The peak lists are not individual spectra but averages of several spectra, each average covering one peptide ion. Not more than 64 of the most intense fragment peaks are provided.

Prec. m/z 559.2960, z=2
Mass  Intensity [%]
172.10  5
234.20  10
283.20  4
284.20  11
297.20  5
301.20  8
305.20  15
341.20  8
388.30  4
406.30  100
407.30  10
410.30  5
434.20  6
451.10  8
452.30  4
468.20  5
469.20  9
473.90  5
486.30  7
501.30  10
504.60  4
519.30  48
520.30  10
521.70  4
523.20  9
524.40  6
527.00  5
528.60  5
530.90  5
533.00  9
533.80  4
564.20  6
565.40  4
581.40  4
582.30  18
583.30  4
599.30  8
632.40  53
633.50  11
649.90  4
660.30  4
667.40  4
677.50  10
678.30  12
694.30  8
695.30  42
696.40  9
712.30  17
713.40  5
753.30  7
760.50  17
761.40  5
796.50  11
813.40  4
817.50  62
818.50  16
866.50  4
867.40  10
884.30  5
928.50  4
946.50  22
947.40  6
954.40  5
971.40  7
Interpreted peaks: 234.20 is y2 | 305.20 is y3 | 406.30 is y4 | 519.30 is y5 | 632.40 is y6 | 760.50 is y7 | 817.50 is y8 | 946.50 is y9 | 473.90 is y9^2 | 530.90 is y10^2 | 172.10 is b2 | 301.20 is b3 | 486.30 is b5 | 599.30 is b6 | 712.30 is b7 | 813.40 is b8 | 971.40 is b10 | 388.30 is y4-H2O | 501.30 is y5-H2O | 928.50 is y9-H2O | 283.20 is b3-H2O | 284.20 is b3-NH3 | 341.20 is b4-NH3 | 468.20 is b5-H2O | 469.20 is b5-NH3 | 581.40 is b6-H2O | 582.30 is b6-NH3 | 694.30 is b7-H2O | 695.30 is b7-NH3 | 866.50 is b9-H2O | 867.40 is b9-NH3 | 954.40 is b10-NH3 | 407.30 is y4 iso1 | 520.30 is y5 iso1 | 583.30 is b6-NH3 iso1 | 633.50 is y6 iso1 | 696.40 is b7-NH3 iso1 | 713.40 is b7 iso1 | 761.40 is y7 iso1 | 818.50 is y8 iso1 | 947.40 is y9 iso1
Putative peptide: GNEGQLITASK (prob. 99%)
Formula: C46H80N14O18 | Matched intensity: 81% | Organism: Schizosaccharomyces pombe

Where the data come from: organism=Schizosaccharomyces pombe. The fragmentation method was CID. Fragment m/z values are accurate only to about 0.5.